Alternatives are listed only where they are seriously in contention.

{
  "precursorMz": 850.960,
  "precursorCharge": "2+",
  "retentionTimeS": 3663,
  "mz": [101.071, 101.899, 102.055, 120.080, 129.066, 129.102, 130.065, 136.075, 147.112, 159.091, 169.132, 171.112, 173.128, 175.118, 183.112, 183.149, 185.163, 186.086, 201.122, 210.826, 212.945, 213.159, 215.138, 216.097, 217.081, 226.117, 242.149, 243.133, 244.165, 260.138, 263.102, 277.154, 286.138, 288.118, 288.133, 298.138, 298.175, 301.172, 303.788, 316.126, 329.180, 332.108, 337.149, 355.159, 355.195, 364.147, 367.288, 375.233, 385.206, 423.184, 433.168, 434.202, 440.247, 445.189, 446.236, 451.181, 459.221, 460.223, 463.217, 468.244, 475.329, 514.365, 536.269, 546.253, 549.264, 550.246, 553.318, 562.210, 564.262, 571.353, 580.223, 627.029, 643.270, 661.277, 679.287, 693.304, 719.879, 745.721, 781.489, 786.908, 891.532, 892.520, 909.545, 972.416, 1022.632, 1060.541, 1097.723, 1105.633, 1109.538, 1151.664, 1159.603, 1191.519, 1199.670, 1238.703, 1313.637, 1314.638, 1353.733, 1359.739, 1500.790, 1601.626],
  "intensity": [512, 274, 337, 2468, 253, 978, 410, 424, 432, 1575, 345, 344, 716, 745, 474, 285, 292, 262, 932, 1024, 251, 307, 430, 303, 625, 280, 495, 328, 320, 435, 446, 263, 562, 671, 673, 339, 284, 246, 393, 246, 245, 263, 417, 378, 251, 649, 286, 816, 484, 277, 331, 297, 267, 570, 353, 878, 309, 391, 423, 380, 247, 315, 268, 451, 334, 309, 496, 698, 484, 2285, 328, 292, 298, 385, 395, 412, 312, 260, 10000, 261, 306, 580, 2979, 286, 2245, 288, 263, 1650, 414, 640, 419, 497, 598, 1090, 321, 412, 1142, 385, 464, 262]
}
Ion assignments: 175.118 y1; 375.233 y3; 571.353 y5; 781.489 y7; 909.545 y8; 1022.632 y9; 1151.664 y10; 1238.703 y11; 1353.733 y12; 1500.790 y13; 201.122 b2; 463.217 b4; 550.246 b5; 679.287 b6; 891.532 y8-H2O; 892.520 y8-NH3; 183.112 b2-H2O; 661.277 b6-H2O; 173.128 a2; 215.138 int. EL-CO; 217.081 int. SE; 226.117 int. QP; 242.149 int. LQ; 243.133 int. EL; 263.102 int. FD; 298.175 int. PVT; 332.108 int. DSE; 364.147 int. TFD; 445.189 int. DSEL; 451.181 int. TFDS; 468.244 int. ELQP; 101.071 immonium Q; 102.055 immonium E; 120.080 immonium F
Ranked matches:
* VTFDSELQPLPVTVR | 0.99
Modifications: none
Calculated monoisotopic mass: 1699.9145 Da
Share of listed intensity explained: 57%
Bonds covered: 10 of 14
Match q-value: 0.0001
From protein: 26S proteasome non-ATPase regulatory subunit 2 (LOC116287649, A0A6P8HCE6)
Location: 823-837
Precursor neutral mass: 1699.905 Da
Cleavage: one end was not made by the enzyme
Order taken from the database: V1-T2, P9-L10, P11-V12, T13-V14

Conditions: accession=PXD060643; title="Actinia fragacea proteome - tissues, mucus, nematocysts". Species: Actinia fragacea. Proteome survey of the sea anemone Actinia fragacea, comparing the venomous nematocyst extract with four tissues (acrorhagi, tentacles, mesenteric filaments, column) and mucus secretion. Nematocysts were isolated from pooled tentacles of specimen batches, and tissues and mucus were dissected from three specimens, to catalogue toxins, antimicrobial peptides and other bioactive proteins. Sample conditions: extract: SDT buffer protein extract, trypsin digest. The sample was digested using trypsin. The instrument was Q Exactive HF, and the fragmentation method was HCD.